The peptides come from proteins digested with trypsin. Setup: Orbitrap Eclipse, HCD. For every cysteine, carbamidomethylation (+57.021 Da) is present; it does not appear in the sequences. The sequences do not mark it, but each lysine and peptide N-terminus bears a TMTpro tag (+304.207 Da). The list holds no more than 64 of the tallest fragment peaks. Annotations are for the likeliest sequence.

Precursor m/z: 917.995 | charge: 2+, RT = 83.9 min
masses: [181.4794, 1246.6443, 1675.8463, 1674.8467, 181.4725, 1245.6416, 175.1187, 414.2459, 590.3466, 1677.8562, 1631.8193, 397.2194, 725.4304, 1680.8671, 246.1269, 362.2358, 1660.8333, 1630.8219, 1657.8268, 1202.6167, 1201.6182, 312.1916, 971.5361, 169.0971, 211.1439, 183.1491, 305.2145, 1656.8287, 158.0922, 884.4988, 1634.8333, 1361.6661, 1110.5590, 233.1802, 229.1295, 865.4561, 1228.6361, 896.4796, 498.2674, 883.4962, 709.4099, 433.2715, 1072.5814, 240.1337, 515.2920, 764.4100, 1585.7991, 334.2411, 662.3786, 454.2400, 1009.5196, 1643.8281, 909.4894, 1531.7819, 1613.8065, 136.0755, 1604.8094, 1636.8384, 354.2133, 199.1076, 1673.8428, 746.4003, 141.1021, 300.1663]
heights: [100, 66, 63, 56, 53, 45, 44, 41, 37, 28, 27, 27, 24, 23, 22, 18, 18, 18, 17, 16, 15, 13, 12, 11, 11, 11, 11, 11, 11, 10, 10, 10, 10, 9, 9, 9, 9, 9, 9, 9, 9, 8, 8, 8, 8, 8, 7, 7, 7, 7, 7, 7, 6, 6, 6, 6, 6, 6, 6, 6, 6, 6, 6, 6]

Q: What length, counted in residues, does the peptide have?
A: Its length is 16 residues.

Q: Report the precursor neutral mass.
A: 1833.975 Da, which is the difference m/z − 1.00728 multiplied by 2.

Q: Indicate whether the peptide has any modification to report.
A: No modifications to list.

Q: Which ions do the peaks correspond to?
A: 175.1187 y1, 414.2459 y4, 515.2920 y5, 725.4304 y7, 883.4962 y9, 1245.6416 y13, 362.2358 b1, 590.3466 b3, 764.4100 b5, 865.4561 b6, 1009.5196 b8, 1110.5590 b9, 158.0922 y1-NH3, 229.1295 y2-NH3, 300.1663 y3-NH3, 397.2194 y4-NH3, 498.2674 y5-NH3, 746.4003 b5-H2O, 334.2411 a1, 909.4894 p-NH3++, 240.1337 internal PAA, 312.1916 internal TPL, 305.2145 whole tag, 1246.6443 y13 isotope

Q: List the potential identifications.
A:
1. GLDSSTSGTPLTPAAR (prob. 99%)

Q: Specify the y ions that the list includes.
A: y1, y4, y5, y7, y9 and y13.

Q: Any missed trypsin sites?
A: Zero.

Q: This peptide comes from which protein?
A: Nuclear distribution protein nudE homolog 1 (Nde1, Q9CZA6, Mus musculus), residues 235 to 250.

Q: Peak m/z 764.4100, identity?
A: The m/z 764.4100 peak is b5, meaning the first 5 residues (GLDSS), charge 1+.